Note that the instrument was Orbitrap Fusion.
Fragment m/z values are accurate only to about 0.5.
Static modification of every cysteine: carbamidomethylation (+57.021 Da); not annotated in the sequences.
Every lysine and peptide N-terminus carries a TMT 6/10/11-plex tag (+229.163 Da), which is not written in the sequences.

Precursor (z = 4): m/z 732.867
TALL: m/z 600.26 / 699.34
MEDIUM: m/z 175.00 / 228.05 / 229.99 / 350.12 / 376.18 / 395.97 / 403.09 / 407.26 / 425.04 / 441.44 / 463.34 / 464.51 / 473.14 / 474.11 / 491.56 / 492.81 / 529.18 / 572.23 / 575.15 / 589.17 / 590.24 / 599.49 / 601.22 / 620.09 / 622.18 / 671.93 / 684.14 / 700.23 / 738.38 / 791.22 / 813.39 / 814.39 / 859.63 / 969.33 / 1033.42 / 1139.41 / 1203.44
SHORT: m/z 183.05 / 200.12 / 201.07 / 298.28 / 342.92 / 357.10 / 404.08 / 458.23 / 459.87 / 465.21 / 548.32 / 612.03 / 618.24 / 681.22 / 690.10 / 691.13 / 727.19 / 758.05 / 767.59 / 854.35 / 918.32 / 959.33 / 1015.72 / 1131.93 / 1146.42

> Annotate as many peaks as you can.
600.26 [b4], 699.34 [b5], 813.39 [b6], 529.18 [b3], 601.22 [b4 13C], 589.17 [y5], 1033.42 [y9-H3PO4], 700.23 [b5 13C], 403.09 [y3], 175.00 [y1], 572.23 [y5-NH3 or a4], 1203.44 [y11-H3PO4], 1146.42 [y10-H3PO4], 758.05 [b13^2], 918.32 [y8-H3PO4], 458.23 [b2]

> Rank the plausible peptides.
DLAAVNLDSSLADLGLDS[Phospho]LM[Oxidation]SVEVR
Confidence: 0.85
Also possible: DLAAVNLDSSLADLGLDSLM[Oxidation]S[Phospho]VEVR (0.10)
Positional isomers that this scan does not fully resolve.

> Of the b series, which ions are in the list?
b2, b3, b4, b5, b6 and b13.

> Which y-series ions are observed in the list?
y1, y3 and y5.